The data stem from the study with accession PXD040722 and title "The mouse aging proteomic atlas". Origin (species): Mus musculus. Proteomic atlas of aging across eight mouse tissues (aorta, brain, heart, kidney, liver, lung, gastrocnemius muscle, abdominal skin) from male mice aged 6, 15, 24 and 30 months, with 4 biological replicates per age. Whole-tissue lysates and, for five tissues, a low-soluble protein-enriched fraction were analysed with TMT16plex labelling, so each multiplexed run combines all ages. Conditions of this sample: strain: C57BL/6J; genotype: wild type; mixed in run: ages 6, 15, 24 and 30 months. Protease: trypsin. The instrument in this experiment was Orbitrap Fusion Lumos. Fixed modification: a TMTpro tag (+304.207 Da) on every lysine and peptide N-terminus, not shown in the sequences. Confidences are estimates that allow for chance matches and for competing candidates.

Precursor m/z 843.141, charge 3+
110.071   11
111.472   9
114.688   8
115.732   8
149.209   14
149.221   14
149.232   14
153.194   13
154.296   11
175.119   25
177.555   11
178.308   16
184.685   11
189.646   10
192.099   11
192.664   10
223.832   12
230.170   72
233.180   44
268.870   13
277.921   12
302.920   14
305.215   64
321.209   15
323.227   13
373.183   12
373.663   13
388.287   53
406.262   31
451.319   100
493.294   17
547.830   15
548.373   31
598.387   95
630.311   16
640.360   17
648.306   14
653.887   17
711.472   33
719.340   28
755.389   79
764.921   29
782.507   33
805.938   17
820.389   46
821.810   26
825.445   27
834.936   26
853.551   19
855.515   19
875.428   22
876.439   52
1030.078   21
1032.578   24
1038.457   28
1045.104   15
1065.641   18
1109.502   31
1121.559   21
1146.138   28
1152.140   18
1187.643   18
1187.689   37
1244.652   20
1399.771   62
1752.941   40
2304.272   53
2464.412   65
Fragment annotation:
m/z 451.319: y1
m/z 598.387: y2
m/z 711.472: y3
m/z 782.507: y4
m/z 853.551: y5
m/z 406.262: b1
m/z 493.294: b2
m/z 640.360: b3
m/z 755.389: b4
m/z 1187.689: b5
m/z 1399.771: b7
m/z 1752.941: b11-64
m/z 821.810: precursor-64^3
m/z 305.215: cleaved tag
Likeliest peptide: TSFDKPDQM(+15.99)AALFK
Posterior probability: 0.99
Intensity explained: 36% | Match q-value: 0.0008 | Stretches of unproven order: P6-D7, Q8-M9